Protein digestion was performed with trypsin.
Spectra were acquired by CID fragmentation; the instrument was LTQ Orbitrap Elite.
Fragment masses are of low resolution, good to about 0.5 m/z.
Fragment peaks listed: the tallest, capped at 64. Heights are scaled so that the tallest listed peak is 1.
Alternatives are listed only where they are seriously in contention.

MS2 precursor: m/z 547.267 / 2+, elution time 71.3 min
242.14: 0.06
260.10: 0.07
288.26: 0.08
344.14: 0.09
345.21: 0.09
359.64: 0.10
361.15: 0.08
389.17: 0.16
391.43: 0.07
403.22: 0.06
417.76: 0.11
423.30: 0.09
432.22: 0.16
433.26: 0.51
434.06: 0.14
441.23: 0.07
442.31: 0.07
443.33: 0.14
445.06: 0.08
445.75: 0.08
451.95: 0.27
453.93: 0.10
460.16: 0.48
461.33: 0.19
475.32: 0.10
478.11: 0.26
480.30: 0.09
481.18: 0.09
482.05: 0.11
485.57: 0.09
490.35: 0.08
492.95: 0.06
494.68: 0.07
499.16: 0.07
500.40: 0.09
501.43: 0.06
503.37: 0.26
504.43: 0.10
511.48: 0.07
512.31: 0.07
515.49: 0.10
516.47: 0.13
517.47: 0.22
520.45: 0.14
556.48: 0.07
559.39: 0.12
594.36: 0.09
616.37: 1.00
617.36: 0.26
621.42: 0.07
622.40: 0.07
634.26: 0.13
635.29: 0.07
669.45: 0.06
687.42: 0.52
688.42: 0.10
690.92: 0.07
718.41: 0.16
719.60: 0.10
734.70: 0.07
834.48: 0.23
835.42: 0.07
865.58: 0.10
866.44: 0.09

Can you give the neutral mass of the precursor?
Neutral mass = 2 × (m/z − 1.00728) = 1092.519 Da.

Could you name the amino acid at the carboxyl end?
R = arginine.

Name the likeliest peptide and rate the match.
DGSFAGVDVAR - very high, 99%

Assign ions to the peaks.
mz,ion
242.14,b3-18
260.10,b3
345.21,y3
389.17,b4-18
417.76,y8(2+)
460.16,y4 or b5-18
559.39,y5
616.37,y6
617.36,y6 iso1
634.26,b7
635.29,b7 iso1
669.45,y7-18
687.42,y7
688.42,y7 iso1
834.48,y8
835.42,y8 iso1

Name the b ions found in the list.
b3 and b7.